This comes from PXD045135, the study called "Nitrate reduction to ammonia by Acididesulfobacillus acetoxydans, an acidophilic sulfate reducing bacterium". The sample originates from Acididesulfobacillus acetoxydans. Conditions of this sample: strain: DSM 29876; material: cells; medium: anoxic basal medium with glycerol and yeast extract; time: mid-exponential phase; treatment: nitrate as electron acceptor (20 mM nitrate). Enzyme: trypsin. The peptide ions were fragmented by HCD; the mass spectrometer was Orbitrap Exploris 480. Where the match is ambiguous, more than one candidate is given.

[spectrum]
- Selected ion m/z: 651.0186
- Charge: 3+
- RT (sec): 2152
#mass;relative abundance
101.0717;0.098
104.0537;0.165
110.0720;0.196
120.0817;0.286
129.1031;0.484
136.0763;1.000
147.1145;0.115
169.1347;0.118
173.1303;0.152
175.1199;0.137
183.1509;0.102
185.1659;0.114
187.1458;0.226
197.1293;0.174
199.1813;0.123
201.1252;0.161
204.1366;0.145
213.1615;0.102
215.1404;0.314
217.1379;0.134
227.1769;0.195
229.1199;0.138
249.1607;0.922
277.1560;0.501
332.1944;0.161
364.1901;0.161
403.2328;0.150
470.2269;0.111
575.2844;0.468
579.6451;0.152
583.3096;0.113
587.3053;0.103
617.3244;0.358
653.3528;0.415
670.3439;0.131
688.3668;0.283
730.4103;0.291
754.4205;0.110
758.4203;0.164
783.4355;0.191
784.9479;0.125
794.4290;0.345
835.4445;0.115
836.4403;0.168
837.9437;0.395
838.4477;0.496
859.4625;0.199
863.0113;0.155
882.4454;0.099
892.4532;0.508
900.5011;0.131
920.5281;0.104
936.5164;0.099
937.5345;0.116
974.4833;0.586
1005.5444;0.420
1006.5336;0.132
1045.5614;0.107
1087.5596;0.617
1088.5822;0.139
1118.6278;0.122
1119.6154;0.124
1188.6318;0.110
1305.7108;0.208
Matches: {"YLSPEDKLIGFLGDAGAGK": 0.99}
PTMs: none
Theoretical neutral mass: 1950.0098 Da
Matched intensity: 53%
Neutral mass: 1950.034 Da
Marked peaks: {"y1 +K": 147.11, "y2 +G": 204.14, "y4 +GA": 332.19, "y5 +A": 403.23, "y7 +GD": 575.28, "y8 +L": 688.37, "y9 +F": 835.44, "y10 +G": 892.45, "y11 +I": 1005.54, "y12 +L": 1118.63, "y16^2": 794.43, "y17^2 +S": 837.94, "b2 +YL": 277.16, "b3 +S": 364.19, "y1-H2O": 129.10, "a2": 249.16, "internal-LS-CO": 173.13, "internal-LI-CO": 199.18, "internal-LS": 201.13, "internal-LI": 227.18, "internal-PEDK": 470.23, "internal-PEDKL": 583.31, "F immonium": 120.08, "Y immonium": 136.08, "y17^2 M+1": 838.45}